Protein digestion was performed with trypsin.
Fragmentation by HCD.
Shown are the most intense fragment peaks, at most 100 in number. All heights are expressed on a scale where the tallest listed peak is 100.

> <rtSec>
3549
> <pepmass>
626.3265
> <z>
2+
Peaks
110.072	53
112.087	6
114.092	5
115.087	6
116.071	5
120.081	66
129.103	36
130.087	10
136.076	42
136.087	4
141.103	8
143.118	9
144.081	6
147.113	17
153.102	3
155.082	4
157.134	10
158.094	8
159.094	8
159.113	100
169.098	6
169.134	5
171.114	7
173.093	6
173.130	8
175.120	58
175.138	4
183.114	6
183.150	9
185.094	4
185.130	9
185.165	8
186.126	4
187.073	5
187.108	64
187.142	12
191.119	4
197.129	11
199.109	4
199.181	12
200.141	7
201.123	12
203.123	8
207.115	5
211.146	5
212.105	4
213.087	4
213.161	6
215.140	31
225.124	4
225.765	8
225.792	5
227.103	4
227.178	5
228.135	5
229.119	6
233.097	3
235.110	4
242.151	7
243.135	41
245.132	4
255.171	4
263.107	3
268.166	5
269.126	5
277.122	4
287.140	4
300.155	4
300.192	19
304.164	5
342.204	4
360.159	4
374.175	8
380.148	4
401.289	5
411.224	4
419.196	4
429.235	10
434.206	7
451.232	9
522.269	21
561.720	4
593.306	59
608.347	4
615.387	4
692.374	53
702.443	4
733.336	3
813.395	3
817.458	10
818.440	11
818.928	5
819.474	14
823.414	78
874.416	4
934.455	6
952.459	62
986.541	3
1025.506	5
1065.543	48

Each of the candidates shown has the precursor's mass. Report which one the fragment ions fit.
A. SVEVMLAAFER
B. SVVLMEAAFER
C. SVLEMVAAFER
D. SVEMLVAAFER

C.

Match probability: 0.99
Fragment annotation: 159.113 (a2); 823.414 (y7); 120.081 (imm F); 187.108 (b2); 952.459 (y8); 593.306 (y5); 175.120 (y1); 692.374 (y6); 1065.543 (y9); 522.269 (y4); 300.192 (b3); 429.235 (b4); 451.232 (y3); 143.118 (internal-VA-CO); 185.165 (internal-VL-CO); 374.175 (internal-LEM); 158.094 (y1-NH3); 434.206 (y3-NH3); 171.114 (internal-VA); 242.151 (internal-VAA); 213.161 (internal-VL); 934.455 (y8-H2O); 112.087 (imm R-NH3); 169.098 (b2-H2O); 304.164 (y2); 419.196 (internal-AAFE); 411.224 (b4-H2O); 277.122 (internal-FE); 342.204 (internal-VLE); 360.159 (internal-EMV)
Probably mixed in: LEGEREMTLGFVDLLR [z=3] - 243.135 (b2); 300.155 (b3); 401.289 (y3); 615.387 (y5); 819.474 (y7)